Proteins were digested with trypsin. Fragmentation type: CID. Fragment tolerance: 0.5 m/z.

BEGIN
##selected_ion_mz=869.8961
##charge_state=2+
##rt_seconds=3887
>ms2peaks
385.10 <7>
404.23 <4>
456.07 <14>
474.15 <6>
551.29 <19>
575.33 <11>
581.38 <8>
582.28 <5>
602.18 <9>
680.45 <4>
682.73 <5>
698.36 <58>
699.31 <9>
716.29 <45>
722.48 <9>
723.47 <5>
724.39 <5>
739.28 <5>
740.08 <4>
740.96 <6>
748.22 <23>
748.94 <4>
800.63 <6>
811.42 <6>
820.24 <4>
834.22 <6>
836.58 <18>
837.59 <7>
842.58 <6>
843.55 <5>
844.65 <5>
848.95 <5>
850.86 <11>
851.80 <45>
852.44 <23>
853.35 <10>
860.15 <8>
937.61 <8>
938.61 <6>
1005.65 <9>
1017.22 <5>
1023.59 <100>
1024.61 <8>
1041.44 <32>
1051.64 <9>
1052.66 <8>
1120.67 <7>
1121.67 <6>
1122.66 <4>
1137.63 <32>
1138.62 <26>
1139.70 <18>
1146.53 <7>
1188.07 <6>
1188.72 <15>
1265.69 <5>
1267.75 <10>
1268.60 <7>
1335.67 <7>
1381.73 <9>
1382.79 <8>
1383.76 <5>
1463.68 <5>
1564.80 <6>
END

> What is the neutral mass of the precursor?
The expression (m/z − 1.00728) × 2 evaluates to 1737.778 Da.

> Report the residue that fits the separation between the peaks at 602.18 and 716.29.
They sit 114.11 apart, and that matches asparagine (N) (residue mass 114.04).

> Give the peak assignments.
404.23	y3
551.29	y4
698.36	y5
811.42	y6
1023.59	y8
1137.63	y9
1265.69	y10
740.96	y13++
474.15	b5
602.18	b6
716.29	b7
1041.44	b10
1335.67	b12
1564.80	b14
680.45	y5-H2O
385.10	b4-H2O
456.07	b5-H2O
699.31	y5 isotope
1024.61	y8 isotope
1138.62	y9 isotope

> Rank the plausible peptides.
[-17.0265]-QM[+15.9949]GSAQNPDIFFQTR - very high, 99%

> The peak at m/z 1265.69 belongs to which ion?
The peak at m/z 1265.69 comes from y10, that is, the last 10 residues (QNPDIFFQTR), charge 1+.

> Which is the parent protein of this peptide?
Pyruvate:ferredoxin oxidoreductase (SAMN02745229_01393, A0A1M5XY24, Butyrivibrio fibrisolvens), residues 215 to 229.

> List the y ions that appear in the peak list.
y3, y4, y5, y6, y8, y9, y10 and y13.